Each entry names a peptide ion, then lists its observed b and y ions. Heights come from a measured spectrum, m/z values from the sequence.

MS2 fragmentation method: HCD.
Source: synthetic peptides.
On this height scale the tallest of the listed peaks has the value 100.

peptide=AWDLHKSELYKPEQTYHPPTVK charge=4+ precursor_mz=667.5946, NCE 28
147.113 / 54 y1
258.124 / 42 b2
271.171 / 17 y5^2
373.151 / 22 b3
541.334 / 85 y5
567.638 / 13 y14^3
600.306 / 17 y10^2
623.294 / 16 b5
648.833 / 81 y11^2
678.393 / 25 y6
682.362 / 30 y17^3
686.356 / 35 b11^2
712.880 / 20 y12^2
728.048 / 51 y18^3
804.085 / 100 y20^3
995.489 / 27 b16^2
1064.018 / 16 b17^2

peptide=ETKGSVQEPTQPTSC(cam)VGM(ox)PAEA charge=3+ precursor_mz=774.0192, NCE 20
219.098 / 17 y2
387.187 / 68 y4
430.211 / 4 b8^2
529.262 / 3 b10^2
593.291 / 28 b11^2
641.817 / 3 b12^2
692.341 / 9 b13^2
730.373 / 15 b7
815.872 / 4 b15^2
859.416 / 28 b8
865.407 / 5 b16^2
893.917 / 11 b17^2
967.435 / 100 b18^2
1051.480 / 30 b20^2
1116.001 / 5 b21^2
1135.476 / 20 y11
1185.575 / 14 b11

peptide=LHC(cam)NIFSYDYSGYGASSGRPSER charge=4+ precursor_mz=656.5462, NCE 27
175.119 / 3 y1
251.150 / 3 b2
263.116 / 1 b4^2
319.658 / 2 b5^2
351.188 / 1 y6^2
389.523 / 1 y11^3
393.192 / 1 b6^2
394.704 / 1 y7^2
411.181 / 2 b3
436.708 / 3 b7^2
437.541 / 1 y13^3
438.220 / 3 y8^2
473.739 / 4 y9^2
488.246 / 2 y4
491.895 / 3 y14^3
502.249 / 28 y10^2
518.239 / 1 b8^2
525.224 / 7 b4
575.753 / 7 b9^2
583.781 / 21 y11^2
584.592 / 2 y16^3
612.292 / 76 y12^2
613.603 / 1 y17^3
638.308 / 27 b5
655.808 / 100 y13^2
662.626 / 1 y18^3
700.801 / 2 b11^2
737.339 / 50 y14^2
738.335 / 14 y20^3
785.376 / 14 b6
794.853 / 44 y15^2
837.365 / 1 y22^3
872.408 / 10 b7
876.385 / 13 y16^2
919.901 / 21 y17^2
993.435 / 3 y18^2
1035.472 / 10 b8
1150.499 / 12 b9
1313.562 / 1 b10
1457.615 / 1 b12

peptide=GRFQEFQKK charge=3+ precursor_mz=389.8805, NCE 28
147.113 / 60 y1
214.130 / 41 b2
245.132 / 9 b4^2
275.208 / 50 y2
275.671 / 41 y4^2
309.653 / 7 b5^2
361.198 / 47 b3
403.266 / 63 y3
489.257 / 100 b4
511.264 / 9 b8^2
550.335 / 59 y4
618.299 / 93 b5
679.377 / 20 y5
765.368 / 18 b6
893.426 / 9 b7

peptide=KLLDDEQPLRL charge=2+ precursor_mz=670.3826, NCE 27
132.102 / 1 y1
242.186 / 26 b2
288.203 / 10 y2
355.270 / 18 b3
401.287 / 2 y3
470.297 / 26 b4
498.340 / 51 y4
549.793 / 2 y9^2
585.324 / 23 b5
604.835 / 32 b10^2
606.335 / 5 y10^2
626.398 / 25 y5
714.367 / 11 b6
755.441 / 37 y6
842.425 / 19 b7
870.468 / 37 y7
985.495 / 55 y8
1052.562 / 4 b9
1098.579 / 100 y9
1211.663 / 51 y10

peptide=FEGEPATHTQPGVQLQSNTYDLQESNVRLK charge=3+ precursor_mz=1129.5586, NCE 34
147.113 / 11 y1
277.118 / 99 b2
334.140 / 66 b3
416.298 / 33 y3
435.193 / 27 b8^2
463.182 / 38 b4
515.366 / 15 y4
543.817 / 12 y9^2
626.783 / 6 b12^2
629.409 / 18 y5
631.272 / 7 b6
676.318 / 12 b13^2
682.862 / 7 y11^2
716.441 / 76 y6
732.320 / 11 b7
733.386 / 8 y12^2
740.347 / 17 b14^2
790.407 / 17 y13^2
796.889 / 5 b15^2
833.923 / 13 y14^2
845.484 / 85 y7
869.379 / 24 b8
954.495 / 9 y16^2
970.427 / 29 b9
973.543 / 75 y8
1018.524 / 21 y17^2
1086.627 / 94 y9
1098.485 / 100 b10
1145.095 / 43 y20^2
1201.654 / 81 y10
1252.559 / 20 b12
1328.178 / 12 y23^2
1351.628 / 53 b13
1364.717 / 67 y11
1462.747 / 12 y26^2
1465.765 / 30 y12
1479.686 / 22 b14
1579.807 / 26 y13
1592.770 / 11 b15
1666.839 / 48 y14
1794.898 / 17 y15
1907.982 / 7 y16

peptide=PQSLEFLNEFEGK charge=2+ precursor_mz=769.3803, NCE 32
147.113 / 8 y1
204.134 / 40 y2
226.119 / 100 b2
313.151 / 51 b3
333.177 / 19 y3
426.235 / 11 b4
480.245 / 35 y4
555.277 / 16 b5
609.288 / 21 y5
702.346 / 12 b6
720.854 / 1 y12^2
723.331 / 43 y6
815.430 / 7 b7
836.415 / 35 y7
929.473 / 4 b8
983.483 / 50 y8
1058.515 / 7 b9
1112.526 / 43 y9
1205.584 / 1 b10
1225.610 / 25 y10
1312.642 / 97 y11
1334.626 / 1 b11
1440.701 / 9 y12

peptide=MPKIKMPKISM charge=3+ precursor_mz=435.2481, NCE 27
150.058 / 10 y1
229.101 / 1 b2
237.090 / 10 y2
288.165 / 6 y5^2
299.691 / 4 b5^2
350.174 / 2 y3
353.685 / 3 y6^2
357.195 / 3 b3
365.211 / 8 b6^2
470.280 / 6 b4
477.785 / 2 b8^2
478.269 / 3 y4
534.327 / 4 b9^2
538.322 / 8 y9^2
575.322 / 34 y5
577.843 / 10 b10^2
586.848 / 100 y10^2
598.375 / 13 b5
706.363 / 6 y6
729.415 / 2 b6
834.458 / 5 y7
947.542 / 8 y8

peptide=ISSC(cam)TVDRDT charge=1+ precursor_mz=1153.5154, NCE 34
201.123 / 10 b2
391.194 / 100 y3
506.221 / 6 y4
549.234 / 4 b5
605.289 / 8 y5
706.337 / 7 y6
763.329 / 5 b7
866.367 / 6 y7
919.430 / 23 b8
953.399 / 6 y8
1034.457 / 55 b9
1040.431 / 5 y9

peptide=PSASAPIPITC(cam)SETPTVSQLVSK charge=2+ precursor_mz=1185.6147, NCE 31
185.092 / 6 b2
234.145 / 9 y2
256.129 / 23 b3
333.213 / 6 y3
343.161 / 26 b4
414.198 / 39 b5
511.251 / 32 b6
624.335 / 53 b7
661.388 / 19 y6
721.388 / 6 b8
834.472 / 16 b9
873.951 / 61 y16^2
958.557 / 57 y9
979.019 / 14 y18^2
1059.604 / 25 y10
1275.679 / 9 y12
1435.710 / 9 y13
1536.757 / 30 y14
1649.841 / 6 y15
1746.894 / 100 y16
1957.031 / 24 y18

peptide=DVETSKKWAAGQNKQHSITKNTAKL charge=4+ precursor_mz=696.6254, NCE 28
215.103 / 35 b2
260.197 / 17 y2
344.145 / 12 b3
523.269 / 8 b9^2
556.825 / 11 y10^2
603.639 / 14 b16^3
632.650 / 16 b17^3
670.345 / 22 b18^3
772.397 / 10 b14^2
775.467 / 11 y7
780.436 / 14 y21^3
814.119 / 45 y22^3
834.463 / 20 y15^2
836.426 / 15 b15^2
842.102 / 34 b23^3
857.133 / 100 y23^3
869.982 / 29 y16^2
905.500 / 24 y17^2
948.472 / 8 b17^2

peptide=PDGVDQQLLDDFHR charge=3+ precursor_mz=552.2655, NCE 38
156.593 / 4 y2^2
175.119 / 58 y1
213.087 / 21 b2
230.127 / 7 y3^2
270.108 / 33 b3
287.640 / 7 y4^2
312.178 / 20 y2
345.154 / 10 y5^2
369.177 / 43 b4
401.696 / 5 y6^2
459.246 / 81 y3
484.204 / 66 b5
574.273 / 61 y4
612.262 / 25 b6
689.300 / 96 y5
740.321 / 28 b7
802.384 / 100 y6
915.468 / 33 y7
1043.527 / 8 y8

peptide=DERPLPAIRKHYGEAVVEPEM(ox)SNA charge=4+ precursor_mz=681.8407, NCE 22
204.098 / 8 y2
245.077 / 4 b2
291.130 / 8 y3
438.165 / 2 y4
554.962 / 2 b14^3
578.641 / 2 b15^3
611.664 / 12 b16^3
644.687 / 18 b17^3
687.701 / 100 b18^3
720.052 / 2 b19^3
763.066 / 45 b20^3
779.405 / 2 b7
812.078 / 27 b21^3
841.088 / 12 b22^3
916.992 / 4 b16^2
966.526 / 2 b17^2
1031.047 / 6 b18^2

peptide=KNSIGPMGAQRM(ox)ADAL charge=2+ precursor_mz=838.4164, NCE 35
243.145 / 100 b2
330.177 / 52 b3
443.261 / 40 b4
500.283 / 26 b5
737.350 / 33 b14^2
774.369 / 31 y15^2
820.398 / 41 y7
1176.550 / 55 y11
1233.571 / 75 y12